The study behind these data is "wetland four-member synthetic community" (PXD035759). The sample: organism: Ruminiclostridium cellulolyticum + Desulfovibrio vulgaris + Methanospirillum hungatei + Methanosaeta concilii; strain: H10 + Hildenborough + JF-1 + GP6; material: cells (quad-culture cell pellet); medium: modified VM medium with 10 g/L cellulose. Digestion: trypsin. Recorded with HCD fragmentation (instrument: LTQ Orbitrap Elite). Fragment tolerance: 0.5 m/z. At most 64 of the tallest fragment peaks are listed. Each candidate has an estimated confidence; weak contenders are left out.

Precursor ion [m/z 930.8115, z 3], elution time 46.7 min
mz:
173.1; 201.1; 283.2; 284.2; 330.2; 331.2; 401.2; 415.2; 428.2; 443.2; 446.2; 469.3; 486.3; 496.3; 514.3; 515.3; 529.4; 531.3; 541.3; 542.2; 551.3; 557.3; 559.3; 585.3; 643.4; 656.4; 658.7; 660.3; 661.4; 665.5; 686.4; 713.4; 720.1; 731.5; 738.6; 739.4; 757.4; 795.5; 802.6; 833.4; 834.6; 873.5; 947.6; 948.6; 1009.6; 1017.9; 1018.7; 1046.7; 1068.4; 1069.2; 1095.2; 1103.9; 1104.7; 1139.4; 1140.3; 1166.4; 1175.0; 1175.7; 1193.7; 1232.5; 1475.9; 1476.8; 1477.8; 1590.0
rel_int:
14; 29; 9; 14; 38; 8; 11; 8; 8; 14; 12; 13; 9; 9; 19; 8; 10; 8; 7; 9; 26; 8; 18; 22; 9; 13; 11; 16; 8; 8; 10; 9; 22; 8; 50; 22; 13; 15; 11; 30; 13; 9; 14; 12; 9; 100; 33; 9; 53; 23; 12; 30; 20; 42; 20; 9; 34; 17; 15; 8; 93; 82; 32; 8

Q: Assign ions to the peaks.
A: 284.2 -> y2 +HK; 551.3 -> y5 +PAV; 665.5 -> y6 +N; 833.4 -> y8 +PA; 947.6 -> y9 +N; 1046.7 -> y10 +V; 1193.7 -> y11 +F; 1475.9 -> y14 +PGQ; 738.6 -> y14(2+); 1017.9 -> y19(2+); 1068.4 -> y20(2+) +T; 1103.9 -> y21(2+) +A; 1139.4 -> y22(2+) +A; 1175.0 -> y23(2+) +A; 201.1 -> b2 +AE; 330.2 -> b3 +E; 443.2 -> b4 +L; 514.3 -> b5 +A; 585.3 -> b6 +A; 656.4 -> b7 +A; 757.4 -> b8 +T; 658.7 -> b13(2+); 1175.7 -> y11-H2O; 496.3 -> b5-H2O; 173.1 -> a2; 415.2 -> a4; 486.3 -> a5; 557.3 -> a6; 515.3 -> b5 iso1; 834.6 -> y8 iso1; 1476.8 -> y14 iso1

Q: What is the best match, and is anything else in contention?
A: AEELAAATPNSFIPGQFVNPANPAVHK
Estimated confidence: 0.99
Close rivals: nothing close